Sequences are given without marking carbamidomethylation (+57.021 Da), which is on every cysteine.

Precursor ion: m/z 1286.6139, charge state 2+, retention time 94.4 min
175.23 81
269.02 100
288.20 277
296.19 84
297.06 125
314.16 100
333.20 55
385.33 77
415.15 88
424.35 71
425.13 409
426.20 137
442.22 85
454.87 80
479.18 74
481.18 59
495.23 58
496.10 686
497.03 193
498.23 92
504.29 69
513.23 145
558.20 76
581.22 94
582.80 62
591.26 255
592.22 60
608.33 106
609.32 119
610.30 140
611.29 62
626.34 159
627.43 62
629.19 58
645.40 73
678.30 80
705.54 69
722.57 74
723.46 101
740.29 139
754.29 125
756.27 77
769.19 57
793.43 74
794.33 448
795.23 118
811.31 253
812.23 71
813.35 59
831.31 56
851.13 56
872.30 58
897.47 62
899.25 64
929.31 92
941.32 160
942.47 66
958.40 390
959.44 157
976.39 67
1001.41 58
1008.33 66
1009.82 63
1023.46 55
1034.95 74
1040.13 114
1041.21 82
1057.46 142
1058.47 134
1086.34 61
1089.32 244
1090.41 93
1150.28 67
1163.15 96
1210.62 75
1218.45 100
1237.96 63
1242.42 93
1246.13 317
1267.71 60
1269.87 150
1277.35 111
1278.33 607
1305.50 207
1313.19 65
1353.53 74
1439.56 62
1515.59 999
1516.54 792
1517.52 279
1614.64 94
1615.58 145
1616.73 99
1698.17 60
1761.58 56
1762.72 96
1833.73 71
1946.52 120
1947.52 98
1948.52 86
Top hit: QGGAQAINAM(+15.99)VPLSEMFGYSTDLR (99%)
Mods: oxidation on M10; Molecular formula: C110H174N30O37S2; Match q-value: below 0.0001; Source protein: Elongation factor G (fusA, D6GR12); Protein positions: 635-658; Taxon: Filifactor alocis
Fragment annotation: y13 1515.59 | y13 M+1 1516.54 | b6-NH3 496.10 | b9-NH3 794.33 | b5-NH3 425.13 | y8 or b10 958.40 | y2 288.20 | y5 591.26 | y7 or b9 811.31 | y9 1089.32 | y11 1305.50 | b6-NH3 M+1 497.03 | b10-NH3 941.32 | b7 626.34 | b6 513.23 | b11 1057.46 | b8 740.29 | b5-NH3 M+1 426.20 | y6 754.29 | b4-NH3 297.06 | b7-NH3 609.32 | b9-NH3 M+1 795.23 | precursor-H2O++ 1277.35 | b7-H2O 608.33 | b4 314.16 | y10 1218.45 | y14 or b16 1614.64 | y9 M+1 1090.41 | b5 442.22 | b4-H2O 296.19 | y1 175.23 | y4 504.29 | b10-NH3 M+1 942.47 | b7 M+1 627.43 | y5 M+1 592.22 | b13 1267.71 | b6-H2O 495.23 | y15-H2O++ 872.30

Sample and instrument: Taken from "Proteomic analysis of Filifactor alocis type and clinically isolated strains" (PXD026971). The sample analysed here came from Filifactor alocis. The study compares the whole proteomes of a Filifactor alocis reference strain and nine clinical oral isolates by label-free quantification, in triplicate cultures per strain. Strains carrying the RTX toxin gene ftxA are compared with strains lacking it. Recorded for this sample: material: cells; medium: fastidious anaerobe agar; time: 3 days; extract: tryptic digest (PreOmics iST). The peptides result from digestion with trypsin. Precursors were fragmented using HCD; instrument: Orbitrap Fusion. Expect fragment mass errors of up to 0.5 m/z.